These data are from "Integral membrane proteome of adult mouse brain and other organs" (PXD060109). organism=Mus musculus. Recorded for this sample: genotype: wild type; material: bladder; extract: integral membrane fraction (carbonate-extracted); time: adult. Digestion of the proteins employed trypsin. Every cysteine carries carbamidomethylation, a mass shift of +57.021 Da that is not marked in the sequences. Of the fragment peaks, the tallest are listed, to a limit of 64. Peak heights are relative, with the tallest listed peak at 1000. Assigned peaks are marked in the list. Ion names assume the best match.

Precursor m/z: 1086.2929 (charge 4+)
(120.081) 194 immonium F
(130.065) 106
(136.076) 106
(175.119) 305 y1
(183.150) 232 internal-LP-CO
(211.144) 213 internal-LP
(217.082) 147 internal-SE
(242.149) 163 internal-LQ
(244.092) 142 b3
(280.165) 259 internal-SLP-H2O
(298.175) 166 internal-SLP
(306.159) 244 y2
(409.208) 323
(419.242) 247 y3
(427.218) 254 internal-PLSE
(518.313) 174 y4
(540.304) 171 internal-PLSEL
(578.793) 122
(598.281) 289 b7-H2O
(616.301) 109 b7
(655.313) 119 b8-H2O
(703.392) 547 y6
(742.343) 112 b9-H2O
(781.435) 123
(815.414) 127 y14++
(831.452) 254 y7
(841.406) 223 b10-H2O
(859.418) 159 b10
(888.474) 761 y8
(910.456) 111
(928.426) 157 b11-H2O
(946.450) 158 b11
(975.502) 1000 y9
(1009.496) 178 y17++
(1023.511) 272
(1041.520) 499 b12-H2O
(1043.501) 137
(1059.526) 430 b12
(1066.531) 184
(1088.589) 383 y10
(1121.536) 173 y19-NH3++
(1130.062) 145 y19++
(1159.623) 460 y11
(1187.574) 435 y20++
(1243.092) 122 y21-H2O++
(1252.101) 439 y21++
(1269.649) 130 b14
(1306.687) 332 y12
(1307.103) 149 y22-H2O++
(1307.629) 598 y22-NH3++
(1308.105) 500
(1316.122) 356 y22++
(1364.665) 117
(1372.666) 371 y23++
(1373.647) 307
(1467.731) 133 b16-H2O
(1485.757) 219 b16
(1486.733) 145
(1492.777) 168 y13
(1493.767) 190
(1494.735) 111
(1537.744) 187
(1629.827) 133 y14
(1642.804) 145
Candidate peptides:
* GEGTGTLGSVSLPLSELLQEDQLCLDHWFALSGQGQVLMR (near certain)
Elemental formula: C189H301N51O62S2; Theoretical neutral mass: 4341.1410 Da; Error: +0.4 ppm; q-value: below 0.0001; Species: Mus musculus; Order taken from the database: G1-G3, T4-L7, G8-V10, P13-L14, S15-E16, Q22-L23, C24-D26, G35-Q36